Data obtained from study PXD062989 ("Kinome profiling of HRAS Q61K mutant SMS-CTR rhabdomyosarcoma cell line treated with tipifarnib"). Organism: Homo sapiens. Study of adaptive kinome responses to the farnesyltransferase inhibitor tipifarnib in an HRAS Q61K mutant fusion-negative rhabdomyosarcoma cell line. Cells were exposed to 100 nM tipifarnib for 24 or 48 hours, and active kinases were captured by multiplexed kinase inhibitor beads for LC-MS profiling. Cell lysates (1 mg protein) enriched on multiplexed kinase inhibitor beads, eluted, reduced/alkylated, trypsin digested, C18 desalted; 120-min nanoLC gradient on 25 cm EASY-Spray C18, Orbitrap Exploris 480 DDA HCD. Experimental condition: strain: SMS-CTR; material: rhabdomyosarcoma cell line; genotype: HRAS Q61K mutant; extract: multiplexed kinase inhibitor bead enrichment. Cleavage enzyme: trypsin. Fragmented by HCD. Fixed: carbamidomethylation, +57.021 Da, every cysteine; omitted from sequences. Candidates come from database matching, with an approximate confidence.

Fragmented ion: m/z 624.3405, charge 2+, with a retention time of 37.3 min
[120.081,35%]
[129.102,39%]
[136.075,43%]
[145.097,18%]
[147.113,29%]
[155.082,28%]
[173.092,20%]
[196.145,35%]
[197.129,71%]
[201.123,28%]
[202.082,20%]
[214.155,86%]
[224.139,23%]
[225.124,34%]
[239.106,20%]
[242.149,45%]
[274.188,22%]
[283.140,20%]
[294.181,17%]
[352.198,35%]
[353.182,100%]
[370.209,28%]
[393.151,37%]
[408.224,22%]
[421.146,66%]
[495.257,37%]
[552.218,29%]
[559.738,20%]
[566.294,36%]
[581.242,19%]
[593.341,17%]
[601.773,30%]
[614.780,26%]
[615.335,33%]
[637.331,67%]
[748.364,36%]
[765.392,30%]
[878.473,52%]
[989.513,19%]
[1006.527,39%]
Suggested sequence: QLQLQAASNFK
P(correct): 99%
Mods: none; Formula: C55H90N16O17; Precursor error: -0.4 ppm; Bond coverage: 9 of 10; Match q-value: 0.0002; Source protein: Casein kinase II subunit beta (CSNK2B, P67870); Location: 198-208; Taxon: Homo sapiens
Assigned peaks: 120.081 = F immonium; 129.102 = y(1)-H2O; 147.113 = y(1); 202.082 = SN internal; 214.155 = a(2); 224.139 = b(2)-H2O; 225.124 = b(2)-NH3; 242.149 = b(2); 294.181 = y(2); 352.198 = b(3)-H2O; 353.182 = b(3)-NH3; 370.209 = b(3); 408.224 = y(3); 495.257 = y(4); 566.294 = y(5); 593.341 = b(5)-H2O; 615.335 = precursor-H2O^2; 637.331 = y(6); 748.364 = y(7)-NH3; 765.392 = y(7); 878.473 = y(8); 989.513 = y(9)-NH3; 1006.527 = y(9)